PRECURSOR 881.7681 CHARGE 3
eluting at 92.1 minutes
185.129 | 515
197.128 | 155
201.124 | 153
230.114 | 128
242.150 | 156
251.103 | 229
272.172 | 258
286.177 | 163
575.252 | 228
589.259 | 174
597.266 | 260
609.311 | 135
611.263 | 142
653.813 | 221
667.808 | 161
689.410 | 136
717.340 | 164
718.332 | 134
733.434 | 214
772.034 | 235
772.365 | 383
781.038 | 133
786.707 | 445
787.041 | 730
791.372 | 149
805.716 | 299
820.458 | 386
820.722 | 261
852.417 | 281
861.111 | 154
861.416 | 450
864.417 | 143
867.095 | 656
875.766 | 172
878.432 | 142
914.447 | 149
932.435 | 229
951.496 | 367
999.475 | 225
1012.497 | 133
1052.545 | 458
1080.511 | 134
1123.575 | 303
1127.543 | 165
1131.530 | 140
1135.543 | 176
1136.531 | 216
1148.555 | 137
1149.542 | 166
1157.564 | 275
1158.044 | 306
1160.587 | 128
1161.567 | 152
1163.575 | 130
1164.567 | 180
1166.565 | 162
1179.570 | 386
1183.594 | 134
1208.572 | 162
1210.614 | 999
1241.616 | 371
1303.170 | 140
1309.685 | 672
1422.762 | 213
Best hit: LATPTYGDLNHLVSATMSGVTTSLR with a potassium ion in place of a proton (+37.956 Da); the site is not settled (40%)
Precursor neutral mass: 2642.282 Da
Labelled peaks: 185.129 -> b2, 286.177 -> b3, 611.263 -> b11++, 667.808 -> b12++, 717.340 -> b13++, 733.434 -> y7, 786.707 -> y22+++, 787.041 -> y22+++ isotope, 820.458 -> y8, 875.766 -> p-H2O+++, 951.496 -> y9, 1052.545 -> y10, 1080.511 -> y20++, 1123.575 -> y11, 1179.570 -> y22++, 1210.614 -> y12, 1309.685 -> y13, 1422.762 -> y14

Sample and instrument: Sample source (organism): Homo sapiens. Conditions of this sample: material: anti-Flag immunoprecipitate from whole-cell lysate; extract: Flag affinity pull-down, SDS-PAGE gel bands. The peptides come from proteins digested with trypsin. Mass spectrometer: Q Exactive HF. Fragmentation method: HCD.